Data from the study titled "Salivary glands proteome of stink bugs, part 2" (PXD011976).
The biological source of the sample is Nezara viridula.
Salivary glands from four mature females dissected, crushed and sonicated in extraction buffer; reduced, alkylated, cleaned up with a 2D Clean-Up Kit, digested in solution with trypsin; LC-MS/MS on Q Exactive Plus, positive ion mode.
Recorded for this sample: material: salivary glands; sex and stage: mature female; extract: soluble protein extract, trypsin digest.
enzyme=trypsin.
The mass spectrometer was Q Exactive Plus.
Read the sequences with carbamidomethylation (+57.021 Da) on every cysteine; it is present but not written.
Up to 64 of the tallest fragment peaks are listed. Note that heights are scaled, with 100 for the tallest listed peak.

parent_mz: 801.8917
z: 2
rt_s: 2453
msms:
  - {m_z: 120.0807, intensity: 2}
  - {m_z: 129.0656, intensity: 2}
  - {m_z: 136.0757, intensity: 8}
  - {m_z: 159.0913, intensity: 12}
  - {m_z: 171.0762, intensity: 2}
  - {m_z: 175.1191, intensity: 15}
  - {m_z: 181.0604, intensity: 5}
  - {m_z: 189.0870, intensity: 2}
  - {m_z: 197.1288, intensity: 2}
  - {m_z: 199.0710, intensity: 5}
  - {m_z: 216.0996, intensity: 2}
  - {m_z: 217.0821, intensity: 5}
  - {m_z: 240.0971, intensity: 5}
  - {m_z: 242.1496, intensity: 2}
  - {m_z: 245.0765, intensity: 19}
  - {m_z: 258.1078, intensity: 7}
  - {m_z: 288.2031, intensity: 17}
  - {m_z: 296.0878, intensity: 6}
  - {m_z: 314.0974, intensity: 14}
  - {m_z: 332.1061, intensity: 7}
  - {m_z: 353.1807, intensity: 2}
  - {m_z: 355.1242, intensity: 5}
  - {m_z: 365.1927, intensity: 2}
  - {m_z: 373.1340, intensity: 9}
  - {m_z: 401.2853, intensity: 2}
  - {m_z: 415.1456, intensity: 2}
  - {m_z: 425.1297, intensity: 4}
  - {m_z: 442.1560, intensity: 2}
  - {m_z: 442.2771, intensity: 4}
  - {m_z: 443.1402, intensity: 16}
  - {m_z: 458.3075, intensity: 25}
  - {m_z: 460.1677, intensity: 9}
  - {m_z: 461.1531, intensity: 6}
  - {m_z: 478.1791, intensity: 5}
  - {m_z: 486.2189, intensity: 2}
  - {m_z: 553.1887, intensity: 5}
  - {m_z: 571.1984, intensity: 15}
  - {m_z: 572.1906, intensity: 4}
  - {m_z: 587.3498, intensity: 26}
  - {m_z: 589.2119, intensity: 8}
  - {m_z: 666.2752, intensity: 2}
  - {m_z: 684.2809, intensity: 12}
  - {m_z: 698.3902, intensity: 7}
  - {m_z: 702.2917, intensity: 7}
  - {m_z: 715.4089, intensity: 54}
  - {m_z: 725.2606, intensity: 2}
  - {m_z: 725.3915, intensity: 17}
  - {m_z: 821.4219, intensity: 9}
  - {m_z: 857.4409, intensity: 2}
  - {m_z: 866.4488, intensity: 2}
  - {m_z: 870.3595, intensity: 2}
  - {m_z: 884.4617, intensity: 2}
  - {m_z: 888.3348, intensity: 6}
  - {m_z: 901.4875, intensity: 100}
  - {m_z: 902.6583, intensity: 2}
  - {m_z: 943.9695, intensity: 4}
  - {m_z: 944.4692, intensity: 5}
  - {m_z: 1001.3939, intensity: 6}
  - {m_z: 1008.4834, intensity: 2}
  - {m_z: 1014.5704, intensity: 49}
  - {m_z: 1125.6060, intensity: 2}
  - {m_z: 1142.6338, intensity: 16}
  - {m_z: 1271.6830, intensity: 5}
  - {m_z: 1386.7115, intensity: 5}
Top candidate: ESDEQLWQEGILR
Estimated probability: 99%
Competing matches: none found
Chemical formula: C69H107N19O25
Monoisotopic mass: 1601.7686 Da
Error: +0.2 ppm
Intensity explained: 81%
Backbone bonds with an ion: 11 of 12
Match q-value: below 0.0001
Protein: Pyridoxal-dependent decarboxylase domain-containing protein 1 (NEZAVI_LOCUS2225, A0A9P0E3Q7)
Location: 637-649
Ions assigned: imm. W at 159.0913 | y1+ at 175.1191 | a2+ at 189.0870 | b2-H2O+ at 199.0710 | b2+ at 217.0821 | EQ-H2O internal at 240.0971 | QL internal at 242.1496 | DE internal at 245.0765 | EQ internal at 258.1078 | y2+ at 288.2031 | b3-H2O+ at 314.0974 | b3+ at 332.1061 | DEQ-H2O internal at 355.1242 | DEQ internal at 373.1340 | y3+ at 401.2853 | b4-H2O+ at 443.1402 | y4+ at 458.3075 | SDEQ internal at 460.1677 | b4+ at 461.1531 | DEQL internal at 486.2189 | b5-H2O+ at 571.1984 | b5-NH3+ at 572.1906 | y5+ at 587.3498 | b5+ at 589.2119 | b6-H2O+ at 684.2809 | y6-NH3+ at 698.3902 | b6+ at 702.2917 | y6+ at 715.4089 | b7-H2O+ at 870.3595 | y7-NH3+ at 884.4617 | y7+ at 901.4875 | y8+ at 1014.5704 | y9-NH3+ at 1125.6060 | y9+ at 1142.6338 | y10+ at 1271.6830 | y11+ at 1386.7115